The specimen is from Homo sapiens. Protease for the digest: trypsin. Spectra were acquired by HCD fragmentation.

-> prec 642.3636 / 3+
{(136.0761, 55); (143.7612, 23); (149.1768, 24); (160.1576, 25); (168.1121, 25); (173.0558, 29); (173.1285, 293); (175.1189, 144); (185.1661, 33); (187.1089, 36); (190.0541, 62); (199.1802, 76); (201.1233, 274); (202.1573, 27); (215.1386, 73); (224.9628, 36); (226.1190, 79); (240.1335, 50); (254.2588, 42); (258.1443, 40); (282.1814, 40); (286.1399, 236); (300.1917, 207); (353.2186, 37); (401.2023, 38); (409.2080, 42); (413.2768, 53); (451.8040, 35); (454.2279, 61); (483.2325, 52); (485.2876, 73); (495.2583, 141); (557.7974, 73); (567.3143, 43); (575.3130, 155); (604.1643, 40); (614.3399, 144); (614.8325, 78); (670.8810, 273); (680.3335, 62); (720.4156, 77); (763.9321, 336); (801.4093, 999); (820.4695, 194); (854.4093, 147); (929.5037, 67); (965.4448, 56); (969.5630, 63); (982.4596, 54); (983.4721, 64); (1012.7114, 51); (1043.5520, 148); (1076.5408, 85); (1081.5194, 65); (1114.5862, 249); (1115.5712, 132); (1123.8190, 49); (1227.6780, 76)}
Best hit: GDIISVIIANKPEASLER (99%)
Modified residues: none | Theoretical neutral mass: 1924.0629 Da | Mass error: +3.1 ppm | Share of listed intensity explained: 68% | From protein: Zinc finger and SCAN domain-containing protein 21 (ZSCAN21, Q9Y5A6) | Organism: Homo sapiens | Order not fixed by the main ion series: G1-D2, P12-E13, A14-E17
Assigned peaks: 173.06: b2; 173.13: internal IS-CO; 175.12: y1; 187.11: internal SV; 201.12: internal IS; 258.14: a3; 282.18: internal ISV-H2O; 286.14: b3; 300.19: internal ISV; 401.20: internal EASL; 413.28: internal IISV; 557.80: y10 2+; 567.31: b6-H2O; 575.31: y5; 614.34: y11 2+; 670.88: y12 2+; 720.42: y13 2+; 763.93: y14 2+; 801.41: y7; 820.47: y15 2+; 929.50: y8; 1043.55: y9; 1114.59: y10; 1227.68: y11